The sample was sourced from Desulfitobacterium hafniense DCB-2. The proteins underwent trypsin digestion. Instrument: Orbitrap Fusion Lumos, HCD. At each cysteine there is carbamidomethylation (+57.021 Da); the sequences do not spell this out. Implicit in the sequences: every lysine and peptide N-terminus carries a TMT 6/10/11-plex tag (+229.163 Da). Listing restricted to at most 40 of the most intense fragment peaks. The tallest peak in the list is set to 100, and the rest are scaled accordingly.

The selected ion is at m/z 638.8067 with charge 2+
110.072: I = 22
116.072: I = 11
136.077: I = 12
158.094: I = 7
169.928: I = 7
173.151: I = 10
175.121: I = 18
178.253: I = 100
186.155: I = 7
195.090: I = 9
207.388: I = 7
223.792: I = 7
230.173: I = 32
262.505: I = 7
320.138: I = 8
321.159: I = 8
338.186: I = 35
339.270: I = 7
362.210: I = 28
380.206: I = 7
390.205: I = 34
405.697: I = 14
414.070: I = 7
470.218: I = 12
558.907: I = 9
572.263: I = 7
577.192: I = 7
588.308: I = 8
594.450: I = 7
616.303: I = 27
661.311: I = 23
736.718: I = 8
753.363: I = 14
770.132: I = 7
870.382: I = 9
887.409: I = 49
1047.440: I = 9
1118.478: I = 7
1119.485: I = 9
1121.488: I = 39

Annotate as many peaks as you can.
175.12	y1 +R
338.19	y2 +Y
661.31	y5 +HGE
887.41	y7 +PE
390.21	b1 +C
616.30	b3 +PE
753.36	b4 +H
405.70	b5++ +G
470.22	b6++ +E
158.09	y1-NH3
321.16	y2-NH3
870.38	y7-NH3
362.21	a1
588.31	a3
195.09	internal-HG
110.07	H immonium
136.08	Y immonium
230.17	cleaved tag

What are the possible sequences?
CPEHGEYR - 0.99

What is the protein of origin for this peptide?
Radical SAM domain protein (Dhaf_3141, B8G0A3), residues 37 to 44.

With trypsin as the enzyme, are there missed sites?
None were missed.

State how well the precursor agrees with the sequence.
The calculated value is m/z 638.8007, and the resulting error is +9.3 ppm.